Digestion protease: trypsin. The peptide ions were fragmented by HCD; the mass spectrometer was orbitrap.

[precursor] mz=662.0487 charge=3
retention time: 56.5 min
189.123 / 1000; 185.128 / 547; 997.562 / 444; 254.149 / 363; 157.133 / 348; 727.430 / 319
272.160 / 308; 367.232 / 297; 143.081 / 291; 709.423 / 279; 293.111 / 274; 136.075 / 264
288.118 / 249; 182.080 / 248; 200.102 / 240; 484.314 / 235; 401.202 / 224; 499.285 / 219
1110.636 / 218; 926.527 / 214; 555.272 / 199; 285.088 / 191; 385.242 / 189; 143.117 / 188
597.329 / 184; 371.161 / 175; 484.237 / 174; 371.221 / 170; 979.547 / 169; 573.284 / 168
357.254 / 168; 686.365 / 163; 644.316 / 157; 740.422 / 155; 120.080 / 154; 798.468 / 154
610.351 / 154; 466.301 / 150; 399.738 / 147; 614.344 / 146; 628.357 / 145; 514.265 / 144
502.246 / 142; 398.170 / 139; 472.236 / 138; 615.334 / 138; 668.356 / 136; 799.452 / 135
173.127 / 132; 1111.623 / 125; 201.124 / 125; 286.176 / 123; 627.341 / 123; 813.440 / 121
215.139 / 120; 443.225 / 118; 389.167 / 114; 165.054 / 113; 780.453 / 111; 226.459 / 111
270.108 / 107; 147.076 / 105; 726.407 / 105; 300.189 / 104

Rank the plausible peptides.
LASIVSGVAQALLTADTLAAV (99%)

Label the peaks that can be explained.
143.08 = AA internal; 157.13 = a2; 173.13 = SI-CO internal; 185.13 = b2; 189.12 = y2; 200.10 = AQ internal; 201.12 = SI internal; 215.14 = LT internal; 254.15 = b3-H2O; 270.11 = TAD-H2O internal; 272.16 = b3; 286.18 = LTA internal; 288.12 = TAD internal; 300.19 = SIV internal; 367.23 = b4-H2O; 385.24 = b4; 389.17 = TADT internal; 401.20 = LTAD internal; 466.30 = b5-H2O; 484.31 = b5; 610.35 = b7-H2O; 628.36 = b7; 709.42 = b8-H2O; 727.43 = b8; 780.45 = b9-H2O; 798.47 = b9; 926.53 = b10; 979.55 = b11-H2O; 997.56 = b11; 1110.64 = b12

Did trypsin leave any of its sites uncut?
No site was missed.

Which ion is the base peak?
The peak at m/z 189.123 is assigned to y2, which represents the last 2 residues (AV), charge 1+.

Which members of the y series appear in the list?
y2.